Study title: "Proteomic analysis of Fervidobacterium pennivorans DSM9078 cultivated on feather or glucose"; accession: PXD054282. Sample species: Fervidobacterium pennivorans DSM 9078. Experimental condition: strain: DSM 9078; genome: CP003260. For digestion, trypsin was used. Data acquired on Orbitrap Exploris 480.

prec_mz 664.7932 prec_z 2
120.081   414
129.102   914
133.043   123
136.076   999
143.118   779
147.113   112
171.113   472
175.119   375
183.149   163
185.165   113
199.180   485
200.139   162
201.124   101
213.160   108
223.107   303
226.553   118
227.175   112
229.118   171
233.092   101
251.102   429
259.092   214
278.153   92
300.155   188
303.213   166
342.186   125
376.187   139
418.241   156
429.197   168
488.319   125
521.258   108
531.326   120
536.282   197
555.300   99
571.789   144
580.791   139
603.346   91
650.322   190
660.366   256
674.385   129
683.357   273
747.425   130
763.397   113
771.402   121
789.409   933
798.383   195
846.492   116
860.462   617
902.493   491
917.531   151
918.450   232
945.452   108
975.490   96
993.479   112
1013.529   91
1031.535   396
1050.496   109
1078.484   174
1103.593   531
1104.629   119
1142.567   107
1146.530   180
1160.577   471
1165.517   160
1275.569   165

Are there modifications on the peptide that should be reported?
Yes, carbamidomethylation on C3.

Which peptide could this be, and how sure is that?
YSC(cam)EDADISLR, firm, 99%

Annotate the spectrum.
y1+ = 175.12, y4+ = 488.32, y5+ = 603.35, y6+ = 674.39, y7+ = 789.41, y8+ = 918.45, y9+ = 1078.48, y10+ = 1165.52, b2+ = 251.10, y7-H2O+ = 771.40, b2-H2O+ = 233.09, a2+ = 223.11, ADI internal = 300.16, imm(C(cam)) = 133.04, imm(Y) = 136.08
Probably co-isolated: KLVEFVESNFDGAHKDR, charge 3, m/z 664.34; its peaks: y3+ = 418.24, y4+ = 555.30, y6+ = 683.36, y7+ = 798.38, y8+ = 945.45, y10+ = 1146.53, y11+ = 1275.57